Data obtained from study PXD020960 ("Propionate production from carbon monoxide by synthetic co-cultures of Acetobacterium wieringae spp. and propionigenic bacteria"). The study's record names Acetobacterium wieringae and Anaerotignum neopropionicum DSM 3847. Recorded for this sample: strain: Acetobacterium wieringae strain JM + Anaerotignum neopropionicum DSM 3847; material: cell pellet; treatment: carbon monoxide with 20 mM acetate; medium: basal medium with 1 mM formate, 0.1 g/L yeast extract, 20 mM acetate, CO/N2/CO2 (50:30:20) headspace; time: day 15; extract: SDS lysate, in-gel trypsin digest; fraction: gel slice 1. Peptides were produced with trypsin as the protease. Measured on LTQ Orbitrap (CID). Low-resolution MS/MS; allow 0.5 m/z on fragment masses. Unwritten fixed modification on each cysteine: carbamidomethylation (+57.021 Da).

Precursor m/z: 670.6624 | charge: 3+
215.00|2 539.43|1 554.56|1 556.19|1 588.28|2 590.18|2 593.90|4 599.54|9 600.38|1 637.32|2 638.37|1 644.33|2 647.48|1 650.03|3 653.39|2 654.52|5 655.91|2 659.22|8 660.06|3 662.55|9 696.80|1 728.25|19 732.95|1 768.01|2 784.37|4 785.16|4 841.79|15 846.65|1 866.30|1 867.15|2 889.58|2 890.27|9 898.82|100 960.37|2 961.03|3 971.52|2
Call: TLNNLM(+15.99)EAFAGESQANRK
Certainty: 0.99
Alternative assignments: none in contention
Mods: oxidation on M6 | Calculated mass: 2008.9636 Da | Error: +0.9 ppm | Bonds covered: 5 of 17 | Precursor neutral mass: 2008.965 Da | Residues the ladder does not order: M6-K18
Labelled peaks:
599.54 → y16^3
637.32 → y17^3
728.25 → y13^2
784.37 → y14^2
841.79 → y15^2
890.27 → y16-NH3^2
898.82 → y16^2